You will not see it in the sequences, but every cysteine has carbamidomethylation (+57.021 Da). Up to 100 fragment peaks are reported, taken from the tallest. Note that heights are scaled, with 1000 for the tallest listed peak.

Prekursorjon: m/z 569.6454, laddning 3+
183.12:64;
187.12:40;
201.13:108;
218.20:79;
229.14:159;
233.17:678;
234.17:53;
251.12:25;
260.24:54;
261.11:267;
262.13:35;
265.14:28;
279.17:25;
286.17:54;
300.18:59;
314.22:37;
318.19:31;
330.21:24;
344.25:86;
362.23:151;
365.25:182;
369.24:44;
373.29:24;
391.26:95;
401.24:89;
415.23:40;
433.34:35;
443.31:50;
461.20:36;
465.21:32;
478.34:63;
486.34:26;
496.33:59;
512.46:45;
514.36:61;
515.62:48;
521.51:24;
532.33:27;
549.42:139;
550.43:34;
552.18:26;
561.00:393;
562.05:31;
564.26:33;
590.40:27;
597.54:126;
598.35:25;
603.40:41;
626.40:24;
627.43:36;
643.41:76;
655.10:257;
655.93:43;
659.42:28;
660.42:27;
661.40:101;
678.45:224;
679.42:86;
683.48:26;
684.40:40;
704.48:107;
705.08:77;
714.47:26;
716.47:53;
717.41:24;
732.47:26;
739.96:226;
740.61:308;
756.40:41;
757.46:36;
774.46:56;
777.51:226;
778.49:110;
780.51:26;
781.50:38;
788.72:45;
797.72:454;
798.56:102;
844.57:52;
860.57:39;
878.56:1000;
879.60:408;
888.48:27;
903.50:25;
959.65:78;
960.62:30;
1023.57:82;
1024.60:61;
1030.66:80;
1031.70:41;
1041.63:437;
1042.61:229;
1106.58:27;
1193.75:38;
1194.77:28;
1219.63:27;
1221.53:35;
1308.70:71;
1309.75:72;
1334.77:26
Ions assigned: a2 (201.13), b2 (229.14), y2 (260.24), b3 (300.18), y9^3+ (344.25), y3 (373.29), b5 (514.36), y10^2+ (597.54), y11^2+ (655.10), y12^2+ (704.48), y6 (716.47), y6 M+1 (717.41), y13^2+ (739.96), y14^2+ (797.72), y7 (844.57), y8 (959.65), y8 M+1 (960.62), y9 (1030.66), y9 M+1 (1031.70), y10 (1193.75), y10 M+1 (1194.77), y11 (1308.70), y11 M+1 (1309.75), b12 (1334.77)
Call: LDAVDYADKLTEIIK [0.99]
Chemical formula: C77H127N17O26; Precursor mass error: +0.3 ppm; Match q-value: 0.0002; Precursor neutral mass: 1705.914 Da; Order not shown by the fragments: L10-E12, I14-K15

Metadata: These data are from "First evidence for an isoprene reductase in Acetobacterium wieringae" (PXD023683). The sample: organism: enrichment culture (Acetobacterium wieringae and Comamonas sp.); material: cells; medium: H2/bicarbonate minimal medium; treatment: isoprene; time: 10 days. The proteins underwent trypsin digestion. Fragmentation: HCD; instrument: Orbitrap Fusion Lumos. The fragment scans are low resolution (about ±0.5 m/z).